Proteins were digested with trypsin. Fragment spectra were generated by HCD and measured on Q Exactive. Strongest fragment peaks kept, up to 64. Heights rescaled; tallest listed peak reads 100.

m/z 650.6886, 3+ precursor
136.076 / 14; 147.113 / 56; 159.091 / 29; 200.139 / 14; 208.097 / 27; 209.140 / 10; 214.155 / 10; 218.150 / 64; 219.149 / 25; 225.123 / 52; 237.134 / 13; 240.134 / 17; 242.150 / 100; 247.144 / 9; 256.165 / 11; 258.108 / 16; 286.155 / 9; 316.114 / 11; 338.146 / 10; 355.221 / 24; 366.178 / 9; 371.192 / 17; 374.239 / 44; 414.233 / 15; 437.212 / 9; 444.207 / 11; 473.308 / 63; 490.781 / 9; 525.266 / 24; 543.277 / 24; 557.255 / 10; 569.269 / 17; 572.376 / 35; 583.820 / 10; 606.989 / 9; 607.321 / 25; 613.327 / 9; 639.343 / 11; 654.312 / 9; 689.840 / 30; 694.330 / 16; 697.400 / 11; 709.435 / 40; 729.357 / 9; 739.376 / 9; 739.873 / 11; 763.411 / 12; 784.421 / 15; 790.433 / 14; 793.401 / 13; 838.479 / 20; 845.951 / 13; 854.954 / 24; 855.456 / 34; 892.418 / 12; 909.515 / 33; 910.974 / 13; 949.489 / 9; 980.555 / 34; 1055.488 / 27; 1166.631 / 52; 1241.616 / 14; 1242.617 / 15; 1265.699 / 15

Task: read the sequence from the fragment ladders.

Precursor m/z 650.6886 at 3+ works out to 1949.044 Da neutral mass.

y series, reading in from the C-terminus, initial value water plus a proton (19.018):
y1 147.113: +128.095 = K
y2 218.150: +71.037 = A
y 374.239: +156.089 = a gap that fits R, or G + V (order open)
y 473.308: +99.069 = V
y 572.376: +99.068 = V
y 709.435: +137.059 = H
y 838.479: +129.044 = E
y 909.515: +71.036 = A
y 980.555: +71.040 = A
y 1166.631: +186.076 = W
y 1265.699: +99.068 = V
MH+ minus the last y ion: 684.35 = residues not identified by this step

b series, read from the N-terminus, beginning at a proton (1.007):
b2 242.150: +241.143 = a gap that fits L/I + Q (order open)
b3 371.192: +129.042 = E
b 557.255: +186.063 = a gap that fits W, or A + D, or E + G (order open)
b 784.421: +227.166 = a gap that fits K + V (order open)
b 1241.616: +457.195 = residues not identified by this step

b 557.255 plus y 1265.699 differs from the neutral mass plus two protons by 128.10 = K

These steps get as far as (241.143 Da)E(186.063 Da)KVWAAEHVV(156.089 Da)AK, leaving the gaps open.

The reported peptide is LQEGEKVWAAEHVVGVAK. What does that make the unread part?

- LQ: calculated 241.143, observed 241.143
- GE: calculated 186.064, observed 186.063
- GV: calculated 156.090, observed 156.089
Its calculated mass is 1949.037 Da, and the precursor gives 1949.044.

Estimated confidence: 99%
Peak annotations: b2 at 242.15, y2 at 218.15, y5 at 473.31, y1 at 147.11, b2-NH3 at 225.12, y11 at 1166.63, y4 at 374.24, y7 at 709.44, y6 at 572.38, y16++ M+1 at 855.46, y10 at 980.56, y9 at 909.52, b12++ at 689.84, W immonium at 159.09, y7++ at 355.22, y16++ at 854.95, y8 at 838.48, b3 at 371.19, internal QE at 258.11, y12 at 1265.70, internal GEKV at 414.23, b7 at 784.42, b11 M+1 at 1242.62, y2-H2O at 200.14, b11 at 1241.62, y15++ at 790.43, y16-H2O++ at 845.95, internal HV at 237.13, y13++ at 697.40, internal VVG at 256.17, internal EGE at 316.11, internal EGEK at 444.21, b13++ M+1 at 739.87, internal HV-CO at 209.14, a2 at 214.16, b5 at 557.26, internal AEH at 338.15, y11++ at 583.82, internal AEHV at 437.21, internal VW at 286.16, y10++ at 490.78, internal EHV at 366.18, b13++ at 739.38